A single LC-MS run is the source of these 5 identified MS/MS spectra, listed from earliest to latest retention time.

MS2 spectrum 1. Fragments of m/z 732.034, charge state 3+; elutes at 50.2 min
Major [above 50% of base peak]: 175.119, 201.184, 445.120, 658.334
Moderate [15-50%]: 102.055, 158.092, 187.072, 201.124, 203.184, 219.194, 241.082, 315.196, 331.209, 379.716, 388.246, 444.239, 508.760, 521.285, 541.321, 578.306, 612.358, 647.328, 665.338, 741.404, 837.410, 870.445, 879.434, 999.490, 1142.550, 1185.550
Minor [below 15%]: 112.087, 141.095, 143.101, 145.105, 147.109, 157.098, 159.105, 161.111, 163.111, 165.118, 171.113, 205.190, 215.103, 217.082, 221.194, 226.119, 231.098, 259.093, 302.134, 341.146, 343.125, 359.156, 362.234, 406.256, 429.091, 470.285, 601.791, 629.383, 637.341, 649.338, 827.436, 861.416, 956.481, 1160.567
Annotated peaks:
175.119  y1 +R
331.209  y3 +GV
629.383  y6 +AAR
315.196  y6^2
379.716  y7^2 +E
444.239  y8^2 +E
508.760  y9^2 +E
601.791  y11^2 +GE
658.334  y12^2 +L
837.410  y16^2
406.256  b1 +(+304.21)-T
521.285  b2 +N(+0.98)
578.306  b3 +G
665.338  b4 +S
879.434  b6 +VD
158.092  y1-NH3
470.285  y4-NH3
541.321  y5-NH3
612.358  y6-NH3
741.404  y7-NH3
870.445  y8-NH3
999.490  y9-NH3
1185.550  y11-NH3
649.338  y12-H2O^2
647.328  b4-H2O
861.416  b6-H2O
1160.567  b9-H2O
637.341  a4
157.098  int(GV)
171.113  int(LG)
187.072  int(GE)
215.103  int(VD)
231.098  int(EE-CO)
241.082  int(EE-H2O)
259.093  int(EE)
302.134  int(SVD)
359.156  int(N(+0.98)GSV)
102.055  Imm-E
112.087  Imm-R-NH3
Suggested sequence: (+304.21)-TN(+0.98)GSVDLGEEEEAARGVR, 0.99

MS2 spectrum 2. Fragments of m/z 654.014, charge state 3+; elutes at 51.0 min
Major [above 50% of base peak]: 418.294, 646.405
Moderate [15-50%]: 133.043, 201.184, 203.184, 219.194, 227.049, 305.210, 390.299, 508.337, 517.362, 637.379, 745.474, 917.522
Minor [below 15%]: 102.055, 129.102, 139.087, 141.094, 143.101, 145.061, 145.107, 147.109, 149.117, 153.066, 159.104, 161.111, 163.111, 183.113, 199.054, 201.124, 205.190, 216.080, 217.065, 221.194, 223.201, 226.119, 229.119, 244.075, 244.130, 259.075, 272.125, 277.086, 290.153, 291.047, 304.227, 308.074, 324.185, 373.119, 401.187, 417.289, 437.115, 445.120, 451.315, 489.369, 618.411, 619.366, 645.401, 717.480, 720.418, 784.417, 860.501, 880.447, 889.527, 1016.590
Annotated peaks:
451.315  y1 +K(+304.21)
508.337  y2 +G
637.379  y3 +E
784.417  y4 +M(+15.99)
418.294  b1 +(+304.21)-I
517.362  b2 +V
646.405  b3 +E
745.474  b4 +V
860.501  b5 +N(+0.98)
917.522  b6 +G
1016.590  b7 +V
619.366  y3-H2O
720.418  y4-CH4SO
880.447  y5-CH4SO
390.299  a1
489.369  a2
618.411  a3
717.480  a4
889.527  a6
201.124  int(VE-CO)
229.119  int(VE)
259.075  int(M(+15.99)E-H2O)
272.125  int(VN(+0.98)G)
277.086  int(M(+15.99)E)
308.074  int(C(+57.02)M(+15.99))
437.115  int(C(+57.02)M(+15.99)E)
102.055  Imm-E
133.043  Imm-C(cam)
305.210  cleaved tag
Suggested sequence: (+304.21)-IVEVN(+0.98)GVC(+57.02)M(+15.99)EGK(+304.21), 0.90

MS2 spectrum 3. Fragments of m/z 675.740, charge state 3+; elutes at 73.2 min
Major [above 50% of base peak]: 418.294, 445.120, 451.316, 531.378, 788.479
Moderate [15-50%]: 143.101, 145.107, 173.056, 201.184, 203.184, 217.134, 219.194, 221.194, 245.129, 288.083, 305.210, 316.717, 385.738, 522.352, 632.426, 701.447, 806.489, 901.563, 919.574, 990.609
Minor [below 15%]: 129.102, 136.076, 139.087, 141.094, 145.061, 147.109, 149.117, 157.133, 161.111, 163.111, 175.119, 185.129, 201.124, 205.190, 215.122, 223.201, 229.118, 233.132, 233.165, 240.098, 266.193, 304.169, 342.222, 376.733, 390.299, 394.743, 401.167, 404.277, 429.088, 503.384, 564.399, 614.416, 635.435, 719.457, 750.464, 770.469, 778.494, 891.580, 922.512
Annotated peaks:
451.316  y1 +K(+304.21)
522.352  y2 +A
635.435  y3 +L
750.464  y4 +D
922.512  y6 +N(+0.98)G
418.294  b1 +(+304.21)-I
531.378  b2 +L
632.426  b3 +T
719.457  b4 +S
806.489  b5 +S
919.574  b6 +L
990.609  b7 +A
614.416  b3-H2O
701.447  b4-H2O
788.479  b5-H2O
901.563  b6-H2O
390.299  a1
503.384  a2
778.494  a5
891.580  a6
145.061  int(N(+0.98)G-CO)
157.133  int(LA-CO)
173.056  int(N(+0.98)G)
185.129  int(LA)
201.124  int(SL)
229.118  int(LN(+0.98))
288.083  int(N(+0.98)GD)
401.167  int(LN(+0.98)GD)
305.210  cleaved tag
Suggested sequence: (+304.21)-ILTSSLALN(+0.98)GDLAK(+304.21), 0.90

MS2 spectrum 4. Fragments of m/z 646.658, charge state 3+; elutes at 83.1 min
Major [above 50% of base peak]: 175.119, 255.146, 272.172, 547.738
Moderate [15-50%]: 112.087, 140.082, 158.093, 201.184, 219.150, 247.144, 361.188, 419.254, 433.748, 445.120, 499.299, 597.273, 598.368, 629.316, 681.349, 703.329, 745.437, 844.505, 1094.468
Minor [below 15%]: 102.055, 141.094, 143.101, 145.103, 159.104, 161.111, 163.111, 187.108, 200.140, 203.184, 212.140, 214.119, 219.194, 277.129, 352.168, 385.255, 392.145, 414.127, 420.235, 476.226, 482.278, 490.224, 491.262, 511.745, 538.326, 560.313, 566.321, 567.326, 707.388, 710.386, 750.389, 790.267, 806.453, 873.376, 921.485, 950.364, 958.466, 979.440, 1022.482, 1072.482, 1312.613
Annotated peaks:
175.119  y1 +R
272.172  y2 +P
385.255  y3 +I
499.299  y4 +N
598.368  y5 +V
745.437  y6 +F
844.505  y7 +V
419.254  b1 +(+304.21)-N
566.321  b2 +F
703.329  b3 +D(+21.98)
979.440  b5 +FE
1094.468  b6 +D
158.093  y1-NH3
255.146  y2-NH3
482.278  y4-NH3
538.326  a2
361.188  int(FVN)
392.145  int(FED)
414.127  int(D(+21.98)FE)
102.055  Imm-E
112.087  Imm-R-NH3
Suggested sequence: (+304.21)-NFDFEDVFVNIPR + a sodium ion in place of a proton (+21.982 Da) (site open), 0.90

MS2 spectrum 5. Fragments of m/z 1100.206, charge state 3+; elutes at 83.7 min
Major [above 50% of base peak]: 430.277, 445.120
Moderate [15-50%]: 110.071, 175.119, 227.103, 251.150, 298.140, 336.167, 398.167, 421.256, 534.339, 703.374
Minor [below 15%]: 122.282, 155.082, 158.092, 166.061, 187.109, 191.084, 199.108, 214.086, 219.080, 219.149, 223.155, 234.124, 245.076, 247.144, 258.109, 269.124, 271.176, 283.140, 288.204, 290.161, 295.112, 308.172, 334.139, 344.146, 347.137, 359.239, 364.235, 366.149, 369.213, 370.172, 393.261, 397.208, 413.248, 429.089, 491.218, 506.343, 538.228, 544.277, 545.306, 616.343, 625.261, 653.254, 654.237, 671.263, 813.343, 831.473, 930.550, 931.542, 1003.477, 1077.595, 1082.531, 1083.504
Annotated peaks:
175.119  y1 +R
288.204  y2 +L
359.239  y3 +A
430.277  y4 +A
545.306  y5 +D
616.343  y6 +A
703.374  y7 +S
1003.477  y10 +GNE
251.150  b2 +LH
364.235  b3 +L
421.256  b4 +G
534.339  b5 +I
831.473  b8 +PEA
158.092  y1-NH3
271.176  y2-NH3
413.248  y4-NH3
1082.531  y11-H2O
1083.504  y11-NH3
223.155  a2
393.261  a4
506.343  a5
155.082  int(PG)
191.084  int(M(+15.99)A-CO)
199.108  int(PE-CO)
219.080  int(M(+15.99)A)
219.149  int(VF-CO)
227.103  int(PE)
245.076  int(ED)
247.144  int(VF)
258.109  int(ADA)
269.124  int(PGN)
283.140  int(QPG)
295.112  int(FM(+15.99))
298.140  int(PEA)
308.172  int(HLG)
334.139  int(DAF)
344.146  int(VED)
347.137  int(M(+15.99)AQ)
366.149  int(AFM(+15.99))
397.208  int(GIPE)
398.167  int(PGNE)
491.218  int(FVED)
544.277  int(PEAVF)
110.071  Imm-H
Suggested sequence: LHLGIPEAVFVEDVDAFM(+15.99)AQPGNESADAALR, 0.90 or LHLGIPEAVFVEDVDAFMAQP(+15.99)GNESADAALR, 0.10
These differ only in where the modification sits.

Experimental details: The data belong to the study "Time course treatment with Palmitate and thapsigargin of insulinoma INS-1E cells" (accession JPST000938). Biological source: Rattus rattus. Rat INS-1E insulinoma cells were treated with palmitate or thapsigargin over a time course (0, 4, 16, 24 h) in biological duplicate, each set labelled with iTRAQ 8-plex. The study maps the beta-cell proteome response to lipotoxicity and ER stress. Digestion: trypsin. Acquisition details: instrument LTQ Orbitrap Velos, fragmentation HCD.